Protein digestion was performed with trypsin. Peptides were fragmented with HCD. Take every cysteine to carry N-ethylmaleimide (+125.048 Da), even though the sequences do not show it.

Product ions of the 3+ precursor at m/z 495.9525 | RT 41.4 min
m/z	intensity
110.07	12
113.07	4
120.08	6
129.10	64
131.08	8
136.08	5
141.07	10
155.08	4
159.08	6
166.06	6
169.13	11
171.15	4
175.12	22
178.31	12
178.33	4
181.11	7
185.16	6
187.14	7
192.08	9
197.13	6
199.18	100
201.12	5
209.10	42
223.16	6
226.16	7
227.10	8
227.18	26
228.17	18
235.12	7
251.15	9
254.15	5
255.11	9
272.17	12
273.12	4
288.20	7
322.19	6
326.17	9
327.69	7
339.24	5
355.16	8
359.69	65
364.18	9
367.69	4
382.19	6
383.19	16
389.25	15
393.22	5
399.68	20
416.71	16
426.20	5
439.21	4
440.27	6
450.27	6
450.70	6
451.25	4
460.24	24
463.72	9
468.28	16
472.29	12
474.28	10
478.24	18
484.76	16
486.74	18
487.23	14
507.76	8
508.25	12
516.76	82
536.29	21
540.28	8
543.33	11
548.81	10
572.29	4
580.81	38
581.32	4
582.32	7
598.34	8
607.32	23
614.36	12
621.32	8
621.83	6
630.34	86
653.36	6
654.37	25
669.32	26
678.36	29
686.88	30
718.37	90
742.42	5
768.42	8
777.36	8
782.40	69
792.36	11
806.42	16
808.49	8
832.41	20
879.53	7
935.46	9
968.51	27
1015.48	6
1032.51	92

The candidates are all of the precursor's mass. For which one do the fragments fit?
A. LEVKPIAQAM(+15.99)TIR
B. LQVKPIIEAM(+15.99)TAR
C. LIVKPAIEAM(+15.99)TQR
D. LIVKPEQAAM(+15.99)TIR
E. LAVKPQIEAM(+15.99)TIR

Pick D, LIVKPEQAAM(+15.99)TIR.

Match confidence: 0.99
Peak annotations:
* 175.12 = y1
* 199.18 = a2
* 227.18 = b2
* 288.20 = y2
* 355.16 = internal PEQ
* 389.25 = y3
* 440.27 = b8^2
* 472.29 = y4-CH4SO
* 484.76 = y9-CH4SO^2
* 507.76 = y9-H2O^2
* 508.25 = y9-NH3^2
* 516.76 = y9^2
* 536.29 = y4
* 543.33 = y5-CH4SO
* 548.81 = y10-CH4SO^2
* 572.29 = y10-NH3^2
* 580.81 = y10^2
* 598.34 = y11-CH4SO^2
* 607.32 = y5
* 614.36 = y6-CH4SO
* 621.83 = y11-NH3^2
* 630.34 = y11^2
* 678.36 = y6
* 686.88 = y12^2
* 742.42 = y7-CH4SO
* 806.42 = y7
* 808.49 = b7
* 879.53 = b8
* 935.46 = y8
* 968.51 = y9-CH4SO
* 1015.48 = y9-NH3
* 1032.51 = y9